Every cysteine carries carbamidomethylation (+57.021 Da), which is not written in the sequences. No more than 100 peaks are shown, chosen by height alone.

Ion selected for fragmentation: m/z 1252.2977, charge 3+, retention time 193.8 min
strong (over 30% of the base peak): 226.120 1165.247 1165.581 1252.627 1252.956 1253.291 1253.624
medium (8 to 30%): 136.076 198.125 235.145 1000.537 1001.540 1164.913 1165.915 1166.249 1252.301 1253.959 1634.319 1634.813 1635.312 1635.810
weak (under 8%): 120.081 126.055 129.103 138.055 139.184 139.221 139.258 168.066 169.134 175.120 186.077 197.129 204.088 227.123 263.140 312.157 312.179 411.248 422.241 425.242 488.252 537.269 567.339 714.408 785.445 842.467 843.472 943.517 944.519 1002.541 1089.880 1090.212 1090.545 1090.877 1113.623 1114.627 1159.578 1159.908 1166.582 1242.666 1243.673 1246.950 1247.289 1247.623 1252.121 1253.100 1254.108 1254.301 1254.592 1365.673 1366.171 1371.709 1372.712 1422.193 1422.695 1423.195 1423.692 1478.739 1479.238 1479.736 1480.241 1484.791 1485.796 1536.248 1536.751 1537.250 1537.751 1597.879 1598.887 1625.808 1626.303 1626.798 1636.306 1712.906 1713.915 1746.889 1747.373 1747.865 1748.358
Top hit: YVPQPVDINTCSVYDKYDILEEIGTGAFGVVHR - 0.99
Calculated monoisotopic mass: 3753.8349 Da; Precursor mass error: +9.7 ppm; Intensity explained: 49%; Bonds covered: 20 of 32; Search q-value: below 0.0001; Measured neutral mass: 3753.871 Da
Explained peaks: y1 at 175.120 | y2 at 312.179 | y3 at 411.248 | y5 at 567.339 | y6 at 714.408 | y7 at 785.445 | y8 at 842.467 | y9 at 943.517 | y10 at 1000.537 | y11 at 1113.623 | y12 at 1242.666 | y13 at 1371.709 | y14 at 1484.791 | y15 at 1597.879 | y16 at 1712.906 | y25 2+ at 1422.193 | y26 2+ at 1478.739 | y27 2+ at 1536.248 | y29 2+ at 1634.319 | y31 3+ at 1164.913 | b2 at 263.140 | b4 at 488.252 | y29-NH3 2+ at 1625.808 | a2 at 235.145 | int VP-CO at 169.134 | int VP at 197.129 | int PQ-CO at 198.125 | int PQ at 226.120 | int PVD at 312.157 | int VPQP at 422.241 | int PVDI at 425.242 | int PQPVD at 537.269 | immonium F at 120.081 | immonium Y at 136.076 | int PQ 13C at 227.123 | y8 13C at 843.472 | y9 13C at 944.519 | y10 13C at 1001.540 | y10 13C2 at 1002.541 | y11 13C at 1114.627 | y31 3+ 13C at 1165.247 | y31 3+ 13C2 at 1165.581 | y31 3+ 13C3 at 1165.915 | y12 13C at 1243.673 | y13 13C at 1372.712 | y25 2+ 13C at 1422.695 | y25 2+ 13C2 at 1423.195 | y25 2+ 13C3 at 1423.692 | y26 2+ 13C at 1479.238 | y26 2+ 13C2 at 1479.736 | y26 2+ 13C3 at 1480.241 | y14 13C at 1485.796 | y27 2+ 13C at 1536.751 | y27 2+ 13C2 at 1537.250 | y27 2+ 13C3 at 1537.751 | y15 13C at 1598.887 | y29-NH3 2+ 13C at 1626.303 | y29-NH3 2+ 13C2 at 1626.798 | y29 2+ 13C at 1634.813 | y29 2+ 13C2 at 1635.312 | y29 2+ 13C3 at 1635.810 | y16 13C at 1713.915

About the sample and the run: The sample is from Bombyx mori. Recorded for this sample: extract: HILIC glycopeptide enrichment, trypsin in-solution digest. Proteolysis: trypsin. Spectra from Q Exactive HF, fragmentation method HCD.